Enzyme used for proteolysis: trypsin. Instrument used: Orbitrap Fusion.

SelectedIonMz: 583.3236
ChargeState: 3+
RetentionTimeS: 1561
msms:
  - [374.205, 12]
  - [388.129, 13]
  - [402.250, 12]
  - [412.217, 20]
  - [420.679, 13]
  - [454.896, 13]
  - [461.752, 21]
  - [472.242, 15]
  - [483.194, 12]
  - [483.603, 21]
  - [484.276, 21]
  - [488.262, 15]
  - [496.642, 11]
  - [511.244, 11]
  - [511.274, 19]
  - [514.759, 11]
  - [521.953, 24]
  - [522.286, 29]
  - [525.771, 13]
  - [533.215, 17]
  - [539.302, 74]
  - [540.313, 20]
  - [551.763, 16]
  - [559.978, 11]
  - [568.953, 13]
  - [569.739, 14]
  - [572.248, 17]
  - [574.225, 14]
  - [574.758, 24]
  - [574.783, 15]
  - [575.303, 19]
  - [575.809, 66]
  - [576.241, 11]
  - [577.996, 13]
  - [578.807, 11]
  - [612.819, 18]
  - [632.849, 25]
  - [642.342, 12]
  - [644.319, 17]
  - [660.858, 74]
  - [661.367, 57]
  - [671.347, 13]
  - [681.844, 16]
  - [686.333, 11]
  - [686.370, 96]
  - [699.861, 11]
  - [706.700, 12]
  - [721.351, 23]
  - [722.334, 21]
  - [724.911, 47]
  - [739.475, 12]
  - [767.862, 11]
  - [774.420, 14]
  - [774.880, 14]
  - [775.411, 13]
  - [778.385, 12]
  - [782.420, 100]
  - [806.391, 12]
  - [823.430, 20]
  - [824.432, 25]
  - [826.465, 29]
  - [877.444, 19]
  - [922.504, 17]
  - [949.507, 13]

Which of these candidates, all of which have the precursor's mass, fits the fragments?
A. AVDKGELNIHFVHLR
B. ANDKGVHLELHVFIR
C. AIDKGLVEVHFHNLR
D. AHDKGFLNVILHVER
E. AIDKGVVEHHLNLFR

AIDKGLVEVHFHNLR, option C. Counting the matched b and y ions gives 1 for A, 0 for B, 12 for C, 0 for D and 4 for E.

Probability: 0.99
Peaks accounted for: y3 = 402.250 | y4 = 539.302 | y5 = 686.370 | y6 = 823.430 | y6 2+ = 412.217 | y7 = 922.504 | y7 2+ = 461.752 | y9 2+ = 575.809 | y11 2+ = 660.858 | y12 2+ = 724.911 | y13 2+ = 782.420 | y13 3+ = 521.953 | b8 = 826.465 | y13 3+ 13C = 522.286